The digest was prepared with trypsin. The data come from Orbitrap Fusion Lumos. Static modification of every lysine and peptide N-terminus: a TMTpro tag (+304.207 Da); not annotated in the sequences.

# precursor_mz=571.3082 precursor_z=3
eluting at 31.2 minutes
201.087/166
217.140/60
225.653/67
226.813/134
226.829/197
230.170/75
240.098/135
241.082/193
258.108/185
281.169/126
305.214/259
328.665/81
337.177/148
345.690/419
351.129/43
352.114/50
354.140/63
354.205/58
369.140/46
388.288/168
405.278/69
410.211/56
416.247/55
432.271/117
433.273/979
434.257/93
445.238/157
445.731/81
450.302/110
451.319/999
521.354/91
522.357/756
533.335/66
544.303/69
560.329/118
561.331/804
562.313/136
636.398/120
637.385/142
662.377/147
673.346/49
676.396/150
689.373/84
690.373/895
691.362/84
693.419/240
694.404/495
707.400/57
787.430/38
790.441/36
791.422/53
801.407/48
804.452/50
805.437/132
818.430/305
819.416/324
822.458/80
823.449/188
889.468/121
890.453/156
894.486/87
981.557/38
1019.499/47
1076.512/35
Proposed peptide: QQEQAEGN(deam)AK (confidence 0.65); alternatively QQEQ(deam)AEGNAK (confidence 0.30)
Protein: Peptidyl-prolyl cis-trans isomerase (fkpA, Q6MK44)
Neutral mass: 1710.903 Da
Peaks accounted for, assuming the first:
201.087/166 [internal AE]
217.140/60 [unknown]
225.653/67 [unknown]
226.813/134 [unknown]
226.829/197 [unknown]
230.170/75 [unknown]
240.098/135 [internal QE-H2O]
241.082/193 [unknown]
258.108/185 [internal QE]
281.169/126 [unknown]
305.214/259 [cleaved tag]
328.665/81 [unknown]
337.177/148 [unknown]
345.690/419 [unknown]
351.129/43 [unknown]
352.114/50 [unknown]
354.140/63 [unknown]
354.205/58 [unknown]
369.140/46 [unknown]
388.288/168 [unknown]
405.278/69 [a_1]
410.211/56 [unknown]
416.247/55 [unknown]
432.271/117 [unknown]
433.273/979 [b_1]
434.257/93 [unknown]
445.238/157 [unknown]
445.731/81 [unknown]
450.302/110 [unknown]
451.319/999 [y_1]
521.354/91 [unknown]
522.357/756 [y_2]
533.335/66 [a_2]
544.303/69 [b_2-NH3]
560.329/118 [unknown]
561.331/804 [b_2]
562.313/136 [unknown]
636.398/120 [unknown]
637.385/142 [y_3]
662.377/147 [a_3]
673.346/49 [b_3-NH3]
676.396/150 [y_4-H2O]
689.373/84 [unknown]
690.373/895 [b_3]
691.362/84 [unknown]
693.419/240 [unknown]
694.404/495 [y_4]
707.400/57 [unknown]
787.430/38 [unknown]
790.441/36 [a_4]
791.422/53 [unknown]
801.407/48 [b_4-NH3]
804.452/50 [unknown]
805.437/132 [y_5-H2O]
818.430/305 [b_4]
819.416/324 [unknown]
822.458/80 [unknown]
823.449/188 [y_5]
889.468/121 [b_5]
890.453/156 [unknown]
894.486/87 [y_6]
981.557/38 [unknown]
1019.499/47 [unknown]
1076.512/35 [unknown]